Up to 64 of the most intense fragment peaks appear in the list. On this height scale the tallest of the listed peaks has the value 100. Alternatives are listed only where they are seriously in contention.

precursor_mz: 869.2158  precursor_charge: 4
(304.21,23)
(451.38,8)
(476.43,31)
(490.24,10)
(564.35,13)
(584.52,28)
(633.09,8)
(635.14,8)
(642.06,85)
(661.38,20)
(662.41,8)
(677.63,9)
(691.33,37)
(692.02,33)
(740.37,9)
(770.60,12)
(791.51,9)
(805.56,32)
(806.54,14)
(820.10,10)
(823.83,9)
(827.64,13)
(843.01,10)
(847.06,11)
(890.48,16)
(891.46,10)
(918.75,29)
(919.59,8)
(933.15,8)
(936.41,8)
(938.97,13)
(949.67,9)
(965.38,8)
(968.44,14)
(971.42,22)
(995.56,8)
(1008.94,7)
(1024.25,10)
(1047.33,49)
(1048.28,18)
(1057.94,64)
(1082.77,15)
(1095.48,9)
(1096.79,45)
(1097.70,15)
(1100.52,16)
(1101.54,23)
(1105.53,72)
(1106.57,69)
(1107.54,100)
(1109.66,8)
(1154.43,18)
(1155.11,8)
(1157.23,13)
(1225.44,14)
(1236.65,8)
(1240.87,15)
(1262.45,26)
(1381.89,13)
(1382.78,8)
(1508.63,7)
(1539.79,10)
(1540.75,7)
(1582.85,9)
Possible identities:
1) (+304.21)-VK(+304.21)DTDDVPMILVGNK(+304.21)C(+57.02)DLEDER [99%]
Chemical formula: C130[13C]21H252N32[15N]6O49S2 | Calculated monoisotopic mass: 3472.8363 Da | Mass error: -0.6 ppm | Measured neutral mass: 3472.834 Da
Matched peaks: b6++ 642.06, b20+++ 1057.94, y15++ 1047.33, y16++ 1096.79, b7++ 691.33, b9++ 805.56, b3++ 476.43, b11++ 918.75, b5++ 584.52, y19++ 1262.45, y2 304.21, y5 661.38, y17++ 1154.43, b12++ 968.44, b7 1381.89, y10++ 770.60, b15+++ 847.06, y11++ 820.10, y21+++ 1024.25, y10 1539.79, b8++ 740.37, b7 13C 1382.78, y13++ 933.15, y7 936.41, y5 13C 662.41, y10 13C 1540.75

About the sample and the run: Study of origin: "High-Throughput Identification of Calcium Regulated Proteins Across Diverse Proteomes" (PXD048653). The sample derives from Homo sapiens. Sample details: strain: HEK293T; material: cell lysate, soluble fraction after heating; treatment: thermal gradient 42-62 °C (PISA); fraction: 3. Cleaved with trypsin. The mass spectrometer used was Orbitrap Eclipse, with CID as the fragmentation method. Fragment masses are of low resolution, good to about 0.5 m/z.